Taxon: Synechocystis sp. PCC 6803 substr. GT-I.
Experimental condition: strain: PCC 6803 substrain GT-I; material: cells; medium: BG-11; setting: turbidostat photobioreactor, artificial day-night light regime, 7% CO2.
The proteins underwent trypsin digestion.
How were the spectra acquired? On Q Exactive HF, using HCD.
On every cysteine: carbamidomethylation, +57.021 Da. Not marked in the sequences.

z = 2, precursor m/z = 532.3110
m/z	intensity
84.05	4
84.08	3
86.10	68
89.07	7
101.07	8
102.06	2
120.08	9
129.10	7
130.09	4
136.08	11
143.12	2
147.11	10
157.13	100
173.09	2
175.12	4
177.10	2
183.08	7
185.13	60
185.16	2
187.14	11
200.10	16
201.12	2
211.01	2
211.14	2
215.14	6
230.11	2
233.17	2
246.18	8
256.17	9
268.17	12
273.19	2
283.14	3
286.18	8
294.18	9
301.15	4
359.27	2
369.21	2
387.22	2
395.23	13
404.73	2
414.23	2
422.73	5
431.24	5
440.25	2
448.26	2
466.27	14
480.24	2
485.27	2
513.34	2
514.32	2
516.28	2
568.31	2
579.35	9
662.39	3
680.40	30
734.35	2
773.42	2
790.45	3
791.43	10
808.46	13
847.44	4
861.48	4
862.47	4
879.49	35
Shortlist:
  ALAQTIATFK	very high, 99%
Calculated monoisotopic mass: 1062.6073 Da
Precursor error: +0.1 ppm
Share of listed intensity explained: 86%
Bonds covered: 8 of 9
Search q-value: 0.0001
Source protein: Chloroplast membrane-associated 30 kD protein (im30, P74717)
Position in protein: 46-55
Observed mass: 1062.607 Da
Order taken from the database: A1-L2
Peak identities:
mz,ion
84.05,Q-NH3 immonium
84.08,K-NH3 immonium
86.10,L/I immonium
101.07,Q immonium
120.08,F immonium
129.10,y1-H2O
130.09,y1-NH3
147.11,y1
157.13,a2
173.09,internal AT
185.13,b2
187.14,internal TI-CO
200.10,internal AQ
215.14,internal TI
230.11,internal QT
256.17,b3
268.17,internal TIA-H2O
283.14,internal AQT-H2O
286.18,internal TIA
294.18,y2
301.15,internal AQT
387.22,internal TIAT
395.23,y3
404.73,y7²⁺
414.23,internal LAQT
431.24,y8-H2O²⁺
440.25,y8²⁺
448.26,y4-H2O
466.27,y4
485.27,b5
579.35,y5
662.39,y6-H2O
680.40,y6
790.45,y7-H2O
791.43,y7-NH3
808.46,y7
861.48,y8-H2O
862.47,y8-NH3
879.49,y8